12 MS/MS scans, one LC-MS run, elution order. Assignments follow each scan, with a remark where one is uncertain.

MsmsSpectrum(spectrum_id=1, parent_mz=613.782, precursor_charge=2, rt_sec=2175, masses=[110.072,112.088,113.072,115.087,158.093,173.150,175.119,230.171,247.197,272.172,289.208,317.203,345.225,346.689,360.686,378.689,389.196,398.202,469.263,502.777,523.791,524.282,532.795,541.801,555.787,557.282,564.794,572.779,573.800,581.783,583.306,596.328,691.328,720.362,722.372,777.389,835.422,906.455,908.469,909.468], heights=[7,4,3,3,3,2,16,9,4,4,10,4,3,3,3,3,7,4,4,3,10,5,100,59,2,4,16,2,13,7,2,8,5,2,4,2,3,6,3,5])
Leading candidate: [TMT6plex]-SM[Oxidation]S[Phospho]GGHGLR
Probability correct: 90%
Other possibilities: [TMT6plex]-S[Phospho]M[Oxidation]SGGHGLR, 10%
Fragment annotation (best match): 110.072: immonium H, 112.088: immonium R-NH3, 158.093: y1-NH3, 175.119: y1, 230.171: tag ion, 289.208: a1, 317.203: b1, 345.225: y3, 564.794: precursor-H3PO4^2+, 581.783: precursor-CH4SO^2+, 596.328: y6

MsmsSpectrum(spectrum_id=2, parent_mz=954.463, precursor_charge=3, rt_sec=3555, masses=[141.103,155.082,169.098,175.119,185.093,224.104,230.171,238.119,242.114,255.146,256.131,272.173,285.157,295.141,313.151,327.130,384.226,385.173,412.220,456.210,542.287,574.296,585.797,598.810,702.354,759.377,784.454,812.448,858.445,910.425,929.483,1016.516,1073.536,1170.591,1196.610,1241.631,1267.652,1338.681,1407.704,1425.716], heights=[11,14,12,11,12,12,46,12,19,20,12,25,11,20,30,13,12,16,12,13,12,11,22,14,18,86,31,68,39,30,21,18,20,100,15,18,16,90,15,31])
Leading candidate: [Acetyl]-ASGS[Phospho]AGK[TMT6plex]PTGEAASPAPGSAVGGASSQPR
Probability correct: 70%
Other possibilities: [Acetyl]-AS[Phospho]GSAGK[TMT6plex]PTGEAASPAPGSAVGGASSQPR, 25%
Fragment annotation (best match): 141.103: int(PA-CO), 155.082: int(PG), 169.098: int(PA), 175.119: y1, 185.093: int(SP), 224.104: int(PGS-H2O), 230.171: tag ion, 238.119: int(PTG-H2O), 242.114: int(PGS), 255.146: y2-NH3, 256.131: int(PTG), 272.173: y2, 285.157: int(AVGG), 295.141: int(SQP-H2O), 313.151: int(SQP), 327.130: b4-H3PO4, 385.173: int(PTGE), 412.220: int(PGSAV), 456.210: int(PTGEA), 574.296: y5, 585.797: y13^2+, 598.810: b11-H3PO4^2+, 702.354: y7, 759.377: y8, 812.448: b7-H3PO4, 858.445: y9, 910.425: b7, 929.483: y10, 1016.516: y11, 1073.536: y12, 1170.591: y13, 1196.610: b11-H3PO4, 1241.631: y14, 1267.652: b12-H3PO4, 1338.681: y15, 1407.704: y16-H2O, 1425.716: y16

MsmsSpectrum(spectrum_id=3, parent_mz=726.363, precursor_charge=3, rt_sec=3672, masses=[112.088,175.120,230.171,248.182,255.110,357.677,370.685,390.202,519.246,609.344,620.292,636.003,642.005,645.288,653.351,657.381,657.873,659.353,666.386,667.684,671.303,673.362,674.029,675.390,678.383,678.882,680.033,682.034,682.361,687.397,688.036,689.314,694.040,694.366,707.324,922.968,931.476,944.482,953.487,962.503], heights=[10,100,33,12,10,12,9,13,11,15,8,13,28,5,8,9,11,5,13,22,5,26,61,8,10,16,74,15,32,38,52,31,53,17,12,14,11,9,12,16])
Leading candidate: [TMT6plex]-C[Carbamidomethyl]ETSPPSS[Phospho]PRPLRLDR
Probability correct: 60%
Other possibilities: [TMT6plex]-C[Carbamidomethyl]ETSPPS[Phospho]SPRPLRLDR, 20%; [TMT6plex]-C[Carbamidomethyl]ETS[Phospho]PPSSPRPLRLDR, 5%
Fragment annotation (best match): 112.088: immonium R-NH3, 175.120: y1, 230.171: tag ion, 390.202: b1, 519.246: b2, 620.292: b3, 689.314: b4-H2O, 707.324: b4, 944.482: b14^2+

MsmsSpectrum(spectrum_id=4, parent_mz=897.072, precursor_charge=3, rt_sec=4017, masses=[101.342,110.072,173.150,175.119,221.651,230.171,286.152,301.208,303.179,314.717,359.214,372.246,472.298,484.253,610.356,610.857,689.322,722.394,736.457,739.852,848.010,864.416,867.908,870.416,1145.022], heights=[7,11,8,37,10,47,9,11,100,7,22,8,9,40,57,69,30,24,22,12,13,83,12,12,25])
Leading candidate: [TMT6plex]-ELYSPSGERDDAGQVS[Phospho]PSSDQR
Probability correct: 85%
Other possibilities: something unlisted, 15%
Fragment annotation: 175.119: y1, 230.171: tag ion, 286.152: y2-NH3, 303.179: y2, 359.214: b1, 472.298: b2, 689.322: y6, 722.394: b4, 739.852: b11^2+, 864.416: precursor-H3PO4^3+, 867.908: b14^2+, 1145.022: b20-H3PO4^2+

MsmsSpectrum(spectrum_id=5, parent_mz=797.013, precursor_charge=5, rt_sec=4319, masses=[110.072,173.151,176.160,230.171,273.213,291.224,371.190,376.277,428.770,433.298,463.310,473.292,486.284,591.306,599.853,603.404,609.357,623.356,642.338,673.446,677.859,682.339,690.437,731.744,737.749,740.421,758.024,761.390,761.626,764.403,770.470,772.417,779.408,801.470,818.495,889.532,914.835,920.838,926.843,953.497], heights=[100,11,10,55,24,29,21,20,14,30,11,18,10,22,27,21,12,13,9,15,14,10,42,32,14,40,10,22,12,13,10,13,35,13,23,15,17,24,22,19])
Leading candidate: [TMT6plex]-QSQAQS[Phospho]K[TMT6plex]PTT[Phospho]PEK[TMT6plex]AELPNGDHAQSGLGK[TMT6plex]
Probability correct: 55%
Other possibilities: [TMT6plex]-QS[Phospho]QAQSK[TMT6plex]PTT[Phospho]PEK[TMT6plex]AELPNGDHAQSGLGK[TMT6plex], 15%; [TMT6plex]-QSQAQS[Phospho]K[TMT6plex]PT[Phospho]TPEK[TMT6plex]AELPNGDHAQSGLGK[TMT6plex], 10%; [TMT6plex]-QSQAQSK[TMT6plex]PT[Phospho]T[Phospho]PEK[TMT6plex]AELPNGDHAQSGLGK[TMT6plex], 5%; something unlisted, 15%
Fragment annotation (best match): 110.072: immonium H, 230.171: tag ion, 376.277: y1, 433.298: y2, 591.306: y10-NH3^2+, 599.853: b7-H3PO4^2+, 603.404: y4, 690.437: y5, 772.417: b5, 801.470: y6-NH3, 818.495: y6, 889.532: y7

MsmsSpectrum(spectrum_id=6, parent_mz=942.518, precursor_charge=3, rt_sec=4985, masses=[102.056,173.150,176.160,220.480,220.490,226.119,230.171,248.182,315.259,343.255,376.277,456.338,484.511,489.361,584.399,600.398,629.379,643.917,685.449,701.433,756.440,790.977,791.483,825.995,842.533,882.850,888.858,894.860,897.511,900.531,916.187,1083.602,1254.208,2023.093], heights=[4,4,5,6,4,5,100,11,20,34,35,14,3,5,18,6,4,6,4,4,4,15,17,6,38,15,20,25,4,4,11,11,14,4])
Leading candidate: [TMT6plex]-LLQTTNNS[Phospho]PM[Oxidation]NSK[TMT6plex]PQQIK[TMT6plex]
Probability correct: 95%
Fragment annotation: 226.119: int(PQ), 230.171: tag ion, 315.259: a1, 343.255: b1, 376.277: y1, 456.338: b2, 489.361: y2, 584.399: b3, 600.398: y6^2+, 643.917: y7^2+, 685.449: b4, 842.533: y5, 900.531: b6, 1083.602: b8-H3PO4

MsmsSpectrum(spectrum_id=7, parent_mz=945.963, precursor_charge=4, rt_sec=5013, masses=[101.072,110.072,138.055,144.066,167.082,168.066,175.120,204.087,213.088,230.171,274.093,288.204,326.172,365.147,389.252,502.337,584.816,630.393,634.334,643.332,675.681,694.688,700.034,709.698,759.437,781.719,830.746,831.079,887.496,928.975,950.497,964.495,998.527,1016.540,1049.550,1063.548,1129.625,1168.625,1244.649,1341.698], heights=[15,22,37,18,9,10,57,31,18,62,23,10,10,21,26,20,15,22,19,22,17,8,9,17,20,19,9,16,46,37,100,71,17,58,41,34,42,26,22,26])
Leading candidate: [TMT6plex]-SK[TMT6plex]YSEDSRETTGGAPTM[Oxidation]S[Phospho]PDLEQEQLTIR
Probability correct: 95%
Fragment annotation: 101.072: immonium Q, 175.120: y1, 213.088: int(PD), 230.171: tag ion, 288.204: y2, 326.172: int(PDL), 389.252: y3, 502.337: y4, 584.816: b6^2+, 630.393: y5, 643.332: b14^3+, 675.681: b15^3+, 759.437: y6, 887.496: y7, 928.975: b13^2+, 964.495: b14^2+, 998.527: y8-H2O, 1016.540: y8, 1063.548: b16^2+, 1129.625: y9, 1168.625: b6, 1244.649: y10, 1341.698: y11

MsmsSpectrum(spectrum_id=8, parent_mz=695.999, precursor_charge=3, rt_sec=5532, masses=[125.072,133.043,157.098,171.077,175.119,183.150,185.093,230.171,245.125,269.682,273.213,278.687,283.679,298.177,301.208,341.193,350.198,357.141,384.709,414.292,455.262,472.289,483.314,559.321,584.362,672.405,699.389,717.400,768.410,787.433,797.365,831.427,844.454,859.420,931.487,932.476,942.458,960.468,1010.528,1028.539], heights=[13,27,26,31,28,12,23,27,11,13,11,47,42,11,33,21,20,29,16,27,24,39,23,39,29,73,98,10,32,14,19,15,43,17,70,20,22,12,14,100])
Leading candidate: [TMT6plex]-ALS[Phospho]TDC[Carbamidomethyl]TPSGDLSPLSR
Probability correct: 90%
Other possibilities: [TMT6plex]-ALST[Phospho]DC[Carbamidomethyl]TPSGDLSPLSR, 10%
Fragment annotation (best match): 133.043: immonium C(cam), 157.098: int(PS-CO), 175.119: y1, 185.093: int(PS), 230.171: tag ion, 245.125: y2-NH3, 273.213: a1, 298.177: int(LSP), 301.208: b1, 357.141: int(PSGD), 414.292: b2, 455.262: y4-NH3, 472.289: y4, 483.314: b3-H3PO4, 559.321: y5, 584.362: b4-H3PO4, 672.405: y6, 699.389: b5-H3PO4, 787.433: y7, 797.365: b5, 844.454: y8, 859.420: b6-H3PO4, 931.487: y9, 960.468: b7-H3PO4, 1010.528: y10-H2O, 1028.539: y10

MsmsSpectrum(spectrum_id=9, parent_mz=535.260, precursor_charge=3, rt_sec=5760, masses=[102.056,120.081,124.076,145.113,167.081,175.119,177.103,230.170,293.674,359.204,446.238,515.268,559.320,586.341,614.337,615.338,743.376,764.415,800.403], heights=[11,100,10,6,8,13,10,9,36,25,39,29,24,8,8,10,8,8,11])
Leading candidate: [TMT6plex]-SES[Phospho]VEGFLSPSR
Probability correct: 60%
Other possibilities: [TMT6plex]-S[Phospho]ESVEGFLSPSR, 40%
Fragment annotation (best match): 102.056: immonium E, 120.081: immonium F, 175.119: y1, 230.170: tag ion, 359.204: y3, 446.238: b2, 515.268: b3-H3PO4, 559.320: y5, 614.337: b4-H3PO4, 743.376: b5-H3PO4, 800.403: b6-H3PO4

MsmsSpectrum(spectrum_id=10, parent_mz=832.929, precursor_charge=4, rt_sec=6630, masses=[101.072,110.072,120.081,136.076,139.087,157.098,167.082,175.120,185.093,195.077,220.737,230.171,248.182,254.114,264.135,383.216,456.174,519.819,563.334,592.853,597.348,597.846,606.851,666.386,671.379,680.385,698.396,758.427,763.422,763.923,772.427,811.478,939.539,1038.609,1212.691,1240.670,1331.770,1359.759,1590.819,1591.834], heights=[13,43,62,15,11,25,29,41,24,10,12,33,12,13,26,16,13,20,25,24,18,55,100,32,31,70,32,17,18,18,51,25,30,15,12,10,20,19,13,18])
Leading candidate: [TMT6plex]-LRPQSVQSSFPSPPSPS[Phospho]SDVQLTTLAHR
Probability correct: 40%
Other possibilities: [TMT6plex]-LRPQSVQSSFPSPPS[Phospho]PSSDVQLTTLAHR, 35%; [TMT6plex]-LRPQSVQSSFPS[Phospho]PPSPSSDVQLTTLAHR, 5%; something unlisted, 20%
Fragment annotation (best match): 101.072: immonium Q, 110.072: immonium H, 120.081: immonium F, 157.098: int(PS-CO), 167.082: int(PS-H2O), 175.120: y1, 185.093: int(PS), 230.171: tag ion, 383.216: y3, 519.819: b7^2+, 563.334: b8^2+, 597.348: y5, 597.846: b9-H2O^2+, 606.851: b9^2+, 671.379: b10-H2O^2+, 680.385: b10^2+, 698.396: y6, 763.422: b12-H2O^2+, 763.923: b12-H2O^2+ iso1, 772.427: b12^2+, 811.478: y7, 939.539: y8, 1212.691: b9, 1240.670: y11, 1331.770: a10, 1359.759: b10, 1590.819: y15-H3PO4, 1591.834: y15-H3PO4 iso1

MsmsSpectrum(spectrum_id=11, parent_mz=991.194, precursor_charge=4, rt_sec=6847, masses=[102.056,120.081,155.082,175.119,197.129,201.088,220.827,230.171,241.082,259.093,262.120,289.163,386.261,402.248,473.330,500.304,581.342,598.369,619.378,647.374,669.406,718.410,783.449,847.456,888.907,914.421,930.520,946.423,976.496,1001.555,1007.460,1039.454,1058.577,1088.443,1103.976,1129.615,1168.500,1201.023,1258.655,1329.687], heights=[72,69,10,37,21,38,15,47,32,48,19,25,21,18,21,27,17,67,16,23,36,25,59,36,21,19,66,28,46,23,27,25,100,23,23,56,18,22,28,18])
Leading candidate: [TMT6plex]-GVNFAEEPM[Oxidation]RS[Phospho]DSENGEEEEAAEAGAFNAPVINR
Probability correct: 50%
Other possibilities: [TMT6plex]-GVNFAEEPM[Oxidation]RSDS[Phospho]ENGEEEEAAEAGAFNAPVINR, 45%
Fragment annotation (best match): 102.056: immonium E, 120.081: immonium F, 175.119: y1, 197.129: int(PV), 201.088: int(AE), 230.171: tag ion, 241.082: int(EE-H2O), 259.093: int(EE), 262.120: int(NF), 289.163: y2, 386.261: b2, 402.248: y3, 500.304: b3, 581.342: y5-NH3, 598.369: y5, 619.378: a4, 647.374: b4, 669.406: y6, 718.410: b5, 783.449: y7, 847.456: b6, 888.907: b14-H3PO4^2+, 930.520: y8, 976.496: b7, 1001.555: y9, 1058.577: y10, 1129.615: y11, 1201.023: y23-H2O^2+, 1258.655: y12, 1329.687: y13

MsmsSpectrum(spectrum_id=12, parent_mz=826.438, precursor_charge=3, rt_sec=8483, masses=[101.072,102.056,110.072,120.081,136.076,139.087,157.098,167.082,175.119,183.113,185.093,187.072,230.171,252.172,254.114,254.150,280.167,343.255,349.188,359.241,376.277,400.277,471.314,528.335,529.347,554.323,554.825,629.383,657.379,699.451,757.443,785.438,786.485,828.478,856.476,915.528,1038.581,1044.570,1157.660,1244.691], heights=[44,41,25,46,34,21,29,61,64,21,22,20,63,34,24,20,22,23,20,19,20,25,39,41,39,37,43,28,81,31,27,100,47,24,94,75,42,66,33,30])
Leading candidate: [TMT6plex]-LGAGEQALS[Phospho]PSLEESGLGLLAR
Probability correct: 98%
Fragment annotation: 101.072: immonium Q, 102.056: immonium E, 157.098: int(PS-CO), 167.082: int(PS-H2O), 175.119: y1, 185.093: int(PS), 187.072: int(GE), 230.171: tag ion, 343.255: b1, 359.241: y3, 400.277: b2, 471.314: b3, 528.335: b4, 529.347: y5, 629.383: a5, 657.379: b5, 699.451: y7, 757.443: a6, 785.438: b6, 786.485: y8, 828.478: a7, 856.476: b7, 915.528: y9, 1038.581: b9-H3PO4, 1044.570: y10, 1157.660: y11, 1244.691: y12

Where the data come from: Derived from Mus musculus. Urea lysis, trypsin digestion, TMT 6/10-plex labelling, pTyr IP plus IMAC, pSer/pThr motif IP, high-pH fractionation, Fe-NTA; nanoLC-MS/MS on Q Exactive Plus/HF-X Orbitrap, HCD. Sample details: method: TMT labelled, phosphopeptide enrichment, LC-MS/MS. Peptides were generated by digestion with trypsin. For these spectra the fragmentation method was HCD.